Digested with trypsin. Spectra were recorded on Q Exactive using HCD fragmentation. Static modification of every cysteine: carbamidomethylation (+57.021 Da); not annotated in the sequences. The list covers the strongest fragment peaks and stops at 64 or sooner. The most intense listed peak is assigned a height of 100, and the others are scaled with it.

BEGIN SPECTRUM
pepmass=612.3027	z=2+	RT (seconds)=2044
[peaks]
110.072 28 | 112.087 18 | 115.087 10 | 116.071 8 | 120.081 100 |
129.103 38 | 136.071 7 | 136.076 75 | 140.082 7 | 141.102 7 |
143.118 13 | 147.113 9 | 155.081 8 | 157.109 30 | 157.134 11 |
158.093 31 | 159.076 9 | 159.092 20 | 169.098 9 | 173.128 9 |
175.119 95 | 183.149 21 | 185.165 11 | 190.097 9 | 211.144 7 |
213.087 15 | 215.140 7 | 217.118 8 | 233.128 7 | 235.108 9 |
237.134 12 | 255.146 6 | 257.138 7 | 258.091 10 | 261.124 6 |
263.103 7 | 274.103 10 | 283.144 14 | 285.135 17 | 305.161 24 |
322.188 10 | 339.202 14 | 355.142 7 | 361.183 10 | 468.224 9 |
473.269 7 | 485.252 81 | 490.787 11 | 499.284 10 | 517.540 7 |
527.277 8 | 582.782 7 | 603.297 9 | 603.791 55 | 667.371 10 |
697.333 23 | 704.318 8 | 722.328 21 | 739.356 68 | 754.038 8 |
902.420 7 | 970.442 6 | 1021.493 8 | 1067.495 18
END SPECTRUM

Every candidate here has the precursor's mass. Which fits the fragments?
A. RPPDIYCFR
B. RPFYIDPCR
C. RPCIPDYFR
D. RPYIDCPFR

Candidate C: RPCIPDYFR. Matched ions (b and y): 5 for A, 3 for B, 9 for C and 5 for D.

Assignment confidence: secure
Fragment annotation: 112.087 (imm R-NH3), 120.081 (imm F), 136.076 (imm Y), 157.109 (y1-H2O), 158.093 (y1-NH3), 175.119 (y1), 183.149 (internal-IP-CO), 211.144 (internal-IP), 213.087 (internal-PD), 237.134 (b2-NH3), 258.091 (internal-PC), 305.161 (y2-NH3), 322.188 (y2), 468.224 (y3-NH3), 485.252 (y3), 499.284 (a4), 527.277 (b4), 603.297 (parent-H2O 2+), 603.791 (parent-NH3 2+), 697.333 (y5), 722.328 (b6-NH3), 739.356 (b6), 902.420 (b7), 970.442 (y7), 1067.495 (y8)